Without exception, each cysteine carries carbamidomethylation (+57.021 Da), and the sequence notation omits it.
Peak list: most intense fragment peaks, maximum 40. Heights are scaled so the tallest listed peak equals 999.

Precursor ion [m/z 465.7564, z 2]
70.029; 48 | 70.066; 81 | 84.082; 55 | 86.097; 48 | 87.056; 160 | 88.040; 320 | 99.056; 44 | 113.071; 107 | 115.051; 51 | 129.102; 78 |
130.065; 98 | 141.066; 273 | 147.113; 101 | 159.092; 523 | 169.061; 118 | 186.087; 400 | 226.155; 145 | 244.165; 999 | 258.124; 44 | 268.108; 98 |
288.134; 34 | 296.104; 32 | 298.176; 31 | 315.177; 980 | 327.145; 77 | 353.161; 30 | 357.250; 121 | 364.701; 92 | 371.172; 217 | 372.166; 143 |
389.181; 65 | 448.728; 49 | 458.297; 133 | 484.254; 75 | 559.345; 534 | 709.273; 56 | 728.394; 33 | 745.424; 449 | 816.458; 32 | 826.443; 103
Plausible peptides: {"NAWTTLPK": "99%"}
PTMs: none
Molecular formula: C43H67N11O12
Mass error: +1.3 ppm
Cleavages seen: 7 of 7
Protein's organism: Sordaria macrospora
Precursor neutral mass: 929.498 Da
Peak annotations: {"244.165": "y2", "559.345": "y5", "159.092": "W immonium", "745.424": "y6", "186.087": "b2", "371.172": "internal WTT-H2O", "87.056": "a1", "226.155": "y2-H2O", "372.166": "b3", "458.297": "y4", "357.250": "y3", "169.061": "b2-NH3", "147.113": "y1", "364.701": "y6-NH3++", "70.066": "P immonium", "129.102": "y1-H2O", "389.181": "internal WTT", "84.082": "K-NH3 immonium", "86.097": "L/I immonium", "258.124": "internal AW", "288.134": "internal WT", "728.394": "y6-NH3", "816.458": "y7"}

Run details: Organism of origin: Sordaria macrospora. Recorded for this sample: strain: R19027 (wild type); genotype: wild type; genome: PRJNA391581; material: mycelium; time: 7 days; medium: BMM liquid medium; method: trypsin digestion, pH 8. Proteolysis was carried out with trypsin.